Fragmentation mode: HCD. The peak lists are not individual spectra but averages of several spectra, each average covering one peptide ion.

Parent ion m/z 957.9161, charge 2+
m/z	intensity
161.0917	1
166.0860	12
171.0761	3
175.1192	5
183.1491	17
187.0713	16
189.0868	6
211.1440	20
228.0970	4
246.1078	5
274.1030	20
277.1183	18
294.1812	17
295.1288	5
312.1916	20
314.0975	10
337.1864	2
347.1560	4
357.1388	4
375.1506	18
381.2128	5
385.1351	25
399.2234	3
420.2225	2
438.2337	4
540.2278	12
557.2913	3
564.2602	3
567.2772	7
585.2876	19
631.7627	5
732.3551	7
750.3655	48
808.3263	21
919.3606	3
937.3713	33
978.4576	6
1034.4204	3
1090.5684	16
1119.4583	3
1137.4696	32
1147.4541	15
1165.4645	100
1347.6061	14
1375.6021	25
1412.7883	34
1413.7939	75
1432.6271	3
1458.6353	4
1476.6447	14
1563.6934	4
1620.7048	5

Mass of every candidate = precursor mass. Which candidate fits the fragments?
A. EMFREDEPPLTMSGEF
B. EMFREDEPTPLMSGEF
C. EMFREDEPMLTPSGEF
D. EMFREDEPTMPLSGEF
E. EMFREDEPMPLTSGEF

Candidate E. Count of matched b and y ions: 10 for A, 10 for B, 12 for C, 10 for D and 15 for E.

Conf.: 0.99
Marked peaks: 161.09 int TS-CO, 166.09 y1, 171.08 int TS-H2O, 183.15 int PL-CO, 187.07 int GE, 189.09 int TS, 211.14 int PL, 228.10 int TSG-H2O, 246.11 int TSG, 274.10 int SGE, 277.12 y2-H2O, 294.18 int PLT-H2O, 295.13 y2, 312.19 int PLT, 375.15 int TSGE, 399.22 int PLTS, 540.23 y5, 564.26 b4, 585.29 int PLTSGE, 631.76 b10²⁺, 732.36 y7-H2O, 750.37 y7, 808.33 b6, 919.36 b7-H2O, 937.37 b7, 978.46 y9, 1034.42 b8, 1137.47 a9, 1147.45 b9-H2O, 1165.46 b9, 1347.61 a11, 1375.60 b11, 1458.64 b12-H2O, 1476.64 b12, 1563.69 b13, 1620.70 b14